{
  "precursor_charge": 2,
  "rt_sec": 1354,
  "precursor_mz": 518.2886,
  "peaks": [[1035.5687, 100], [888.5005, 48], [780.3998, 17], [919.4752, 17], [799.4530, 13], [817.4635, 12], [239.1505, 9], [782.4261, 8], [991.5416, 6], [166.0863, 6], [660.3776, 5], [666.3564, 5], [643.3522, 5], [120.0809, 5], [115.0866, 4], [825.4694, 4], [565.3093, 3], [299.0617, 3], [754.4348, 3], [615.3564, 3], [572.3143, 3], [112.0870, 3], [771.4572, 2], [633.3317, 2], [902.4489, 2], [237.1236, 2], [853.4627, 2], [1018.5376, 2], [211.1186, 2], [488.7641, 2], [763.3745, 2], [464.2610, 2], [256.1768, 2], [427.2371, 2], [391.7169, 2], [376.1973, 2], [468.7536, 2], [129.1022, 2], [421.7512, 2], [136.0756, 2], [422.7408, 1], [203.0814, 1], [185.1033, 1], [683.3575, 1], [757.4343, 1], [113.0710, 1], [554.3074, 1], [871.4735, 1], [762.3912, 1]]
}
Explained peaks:
Imm-R-NH3: 112.0870
Imm-F: 120.0809
y1: 166.0863
y2: 237.1236
b2-NH3: 239.1505
b2: 256.1768
y3-NH3: 376.1973
b7-NH3^2: 391.7169
b8-NH3^2: 427.2371
y4: 464.2610
y8^2: 468.7536
b5-H2O: 554.3074
y5: 565.3093
b5: 572.3143
a6: 615.3564
b6: 643.3522
y6: 666.3564
y7-H2O: 762.3912
y7-NH3: 763.3745
a7: 771.4572
y7: 780.3998
b7-NH3: 782.4261
b7: 799.4530
b8-NH3: 853.4627
y8-NH3: 919.4752
p: 1035.5687
Sequence: VRNTTARAF, probability 0.99
PTMs: none; Molecular formula: C44H74N16O13; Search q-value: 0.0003; Organism: Homo sapiens; Precursor neutral mass: 1034.563 Da

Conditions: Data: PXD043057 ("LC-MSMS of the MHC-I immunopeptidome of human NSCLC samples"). Organism(s): Homo sapiens. The sample: material: lung tumor tissue; clinical group: non-small cell lung carcinoma; extract: MHC class I immunoprecipitation (W6/32), eluted peptides. Note that the peptides were measured with no protease digestion. The experiment used orbitrap as its mass spectrometer.